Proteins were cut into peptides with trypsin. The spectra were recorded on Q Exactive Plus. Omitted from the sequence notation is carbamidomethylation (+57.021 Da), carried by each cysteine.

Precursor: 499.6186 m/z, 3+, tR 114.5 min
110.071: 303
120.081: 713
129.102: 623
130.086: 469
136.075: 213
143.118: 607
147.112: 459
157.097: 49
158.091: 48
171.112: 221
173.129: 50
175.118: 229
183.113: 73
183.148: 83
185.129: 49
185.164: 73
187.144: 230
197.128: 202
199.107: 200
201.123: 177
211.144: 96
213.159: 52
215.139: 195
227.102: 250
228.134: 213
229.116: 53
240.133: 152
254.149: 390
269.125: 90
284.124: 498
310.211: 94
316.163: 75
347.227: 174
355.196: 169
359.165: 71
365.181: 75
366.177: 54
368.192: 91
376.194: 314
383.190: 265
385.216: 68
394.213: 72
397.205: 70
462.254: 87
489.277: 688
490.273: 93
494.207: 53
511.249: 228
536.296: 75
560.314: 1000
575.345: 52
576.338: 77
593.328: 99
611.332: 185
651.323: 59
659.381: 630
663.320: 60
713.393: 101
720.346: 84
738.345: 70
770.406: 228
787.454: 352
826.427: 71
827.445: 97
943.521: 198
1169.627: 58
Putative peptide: ITIPEGVQVAINSR
Estimated probability: 99%
Not ruled out: none
PTMs: none
Formula: C65H113N19O21
Monoisotopic mass: 1495.8358 Da
Explained intensity: 42%
Bond coverage: 9 of 13
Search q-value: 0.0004
Order not fixed by the main ion series: I1-T2, P4-E5, V7-Q8, N12-S13
Peaks accounted for: 158.091 (y1-NH3), 175.118 (y1), 187.144 (a2), 197.128 (b2-H2O), 215.139 (b2), 284.124 (internal PEG), 310.211 (b3-H2O), 359.165 (y3-NH3), 376.194 (y3), 383.190 (internal PEGV), 385.216 (y7-H2O 2+), 397.205 (internal IPEG), 489.277 (y4), 511.249 (internal PEGVQ), 560.314 (y5), 593.328 (b6-H2O), 611.332 (b6), 659.381 (y6), 770.406 (y7-NH3), 943.521 (y9), 1169.627 (y11)